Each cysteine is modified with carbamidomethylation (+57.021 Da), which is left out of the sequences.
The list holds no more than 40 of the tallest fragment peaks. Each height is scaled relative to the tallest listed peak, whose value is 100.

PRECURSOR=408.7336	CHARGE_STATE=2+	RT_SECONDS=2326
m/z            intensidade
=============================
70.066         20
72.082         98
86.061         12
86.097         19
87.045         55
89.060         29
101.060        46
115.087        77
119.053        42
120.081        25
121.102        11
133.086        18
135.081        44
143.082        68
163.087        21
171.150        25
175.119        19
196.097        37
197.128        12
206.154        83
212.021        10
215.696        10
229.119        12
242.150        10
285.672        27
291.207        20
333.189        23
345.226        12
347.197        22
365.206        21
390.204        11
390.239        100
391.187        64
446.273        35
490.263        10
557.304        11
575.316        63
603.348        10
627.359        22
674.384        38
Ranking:
1. (carb)-VVEITGR - 0.90
Modifications: carbamylation on the N-terminus | Formula: C34H61N11O12 | Calculated monoisotopic mass: 815.4501 Da | Intensity explained: 36% | Backbone bonds with an ion: 5 of 6 | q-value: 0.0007 | From protein: Transcription elongation factor GreA (greA, A0A0S4KWS3) | Position in protein: 73-79 | Taxon: Candidatus Nitrospira
Explained peaks: 72.082 [imm. V] | 86.097 [imm. L/I] | 115.087 [a(1)] | 143.082 [b(1)] | 175.119 [y(1)] | 242.150 [b(2)] | 333.189 [y(3)] | 446.273 [y(4)] | 557.304 [y(5)-H2O] | 575.316 [y(5)] | 674.384 [y(6)]

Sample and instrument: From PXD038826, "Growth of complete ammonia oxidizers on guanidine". The biological source of the sample is Candidatus Nitrospira inopinata. Peptides were produced with trypsin as the protease. Tandem mass spectra were obtained on Q Exactive HF by means of HCD fragmentation.